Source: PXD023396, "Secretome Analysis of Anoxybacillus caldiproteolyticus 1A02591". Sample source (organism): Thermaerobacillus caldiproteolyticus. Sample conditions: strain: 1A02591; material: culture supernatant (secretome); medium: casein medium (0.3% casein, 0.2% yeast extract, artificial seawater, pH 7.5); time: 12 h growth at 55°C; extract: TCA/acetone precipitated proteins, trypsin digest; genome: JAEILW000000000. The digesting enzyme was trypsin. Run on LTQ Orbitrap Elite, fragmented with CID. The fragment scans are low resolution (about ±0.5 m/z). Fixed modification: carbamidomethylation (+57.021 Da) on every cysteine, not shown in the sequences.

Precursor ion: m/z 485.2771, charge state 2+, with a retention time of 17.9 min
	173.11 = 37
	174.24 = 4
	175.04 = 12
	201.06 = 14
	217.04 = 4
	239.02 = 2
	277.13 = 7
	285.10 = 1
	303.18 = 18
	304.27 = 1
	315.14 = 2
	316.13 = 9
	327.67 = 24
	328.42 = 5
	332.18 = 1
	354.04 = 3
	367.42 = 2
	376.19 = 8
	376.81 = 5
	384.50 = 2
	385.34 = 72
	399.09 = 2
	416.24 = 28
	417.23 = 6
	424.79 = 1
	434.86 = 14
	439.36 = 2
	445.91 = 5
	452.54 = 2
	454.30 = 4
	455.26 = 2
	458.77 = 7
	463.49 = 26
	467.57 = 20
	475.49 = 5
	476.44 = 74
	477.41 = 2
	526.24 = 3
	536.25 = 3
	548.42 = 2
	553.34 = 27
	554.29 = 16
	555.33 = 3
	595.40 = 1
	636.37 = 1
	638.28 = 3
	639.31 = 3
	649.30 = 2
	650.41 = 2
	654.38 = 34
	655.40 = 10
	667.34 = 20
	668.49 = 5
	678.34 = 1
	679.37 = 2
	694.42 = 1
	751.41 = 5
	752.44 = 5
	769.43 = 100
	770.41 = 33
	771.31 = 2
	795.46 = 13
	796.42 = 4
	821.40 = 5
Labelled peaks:
y(1)+ +R	175.04
y(2)+ +K	303.18
y(3)+ +I	416.24
y(4)+ +H	553.34
y(4)++	277.13
y(5)+ +T	654.38
y(5)++	327.67
y(6)+ +D	769.43
y(6)++	385.34
y(7)++ +V	434.86
b(2)+ +TV	201.06
b(3)+ +D	316.13
b(5)+ +TH	554.29
b(6)+ +I	667.34
b(7)+ +K	795.46
y(6)-H2O+	751.41
a(2)+	173.11
a(5)+	526.24
a(6)+	639.31
prec-H2O++	476.44
b(5)+ M+1	555.33
y(5)+ M+1	655.40
b(6)+ M+1	668.49
y(6)+ M+1	770.41
b(7)+ M+1	796.42
Matches: {"TVDTHIKR": "99%"}
Modifications: none
Chemical formula: C41H72N14O13
Theoretical neutral mass: 968.5403 Da
Cleavages seen: 7 of 7
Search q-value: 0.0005
Precursor neutral mass: 968.540 Da
Order not fixed by the main ion series: none